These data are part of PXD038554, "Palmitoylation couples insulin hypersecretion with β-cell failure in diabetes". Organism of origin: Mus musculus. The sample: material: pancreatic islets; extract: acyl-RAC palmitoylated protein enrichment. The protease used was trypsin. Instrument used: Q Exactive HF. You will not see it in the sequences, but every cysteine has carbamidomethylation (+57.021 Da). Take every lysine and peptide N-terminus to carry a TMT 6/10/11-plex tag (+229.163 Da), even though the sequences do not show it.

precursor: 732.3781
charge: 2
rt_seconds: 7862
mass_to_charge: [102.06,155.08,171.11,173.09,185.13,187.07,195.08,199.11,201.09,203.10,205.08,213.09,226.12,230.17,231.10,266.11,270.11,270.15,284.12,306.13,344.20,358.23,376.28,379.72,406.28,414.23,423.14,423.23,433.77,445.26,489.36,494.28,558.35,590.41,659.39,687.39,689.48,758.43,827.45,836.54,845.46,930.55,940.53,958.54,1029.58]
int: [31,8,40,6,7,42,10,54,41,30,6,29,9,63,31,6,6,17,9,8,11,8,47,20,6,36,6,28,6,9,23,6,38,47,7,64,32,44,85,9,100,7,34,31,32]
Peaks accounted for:
845.46	b6+
827.45	b6-H2O+
687.39	b4+
230.17	tag ion
758.43	b5+
187.07	y2-H2O+
201.09	internal EA
558.35	b3+
940.53	b7-H2O+
1029.58	b8+
231.10	internal ET
102.06	imm. E
958.54	b7+
203.10	internal ET-CO
213.09	internal ET-H2O
445.26	b2+
358.23	b1+
306.13	y3+
930.55	a7+
185.13	internal LA
659.39	a4+
173.09	internal EA-CO
205.08	y2+
Call: QSLEASLAETEG
Posterior probability: 99%
Lower-ranked matches: none
Modifications: only the fixed ones | Matched intensity: 63% | Precursor neutral mass: 1462.742 Da | Peptide ends: one end was not made by the enzyme | Residues the ladder does not order: E11-G12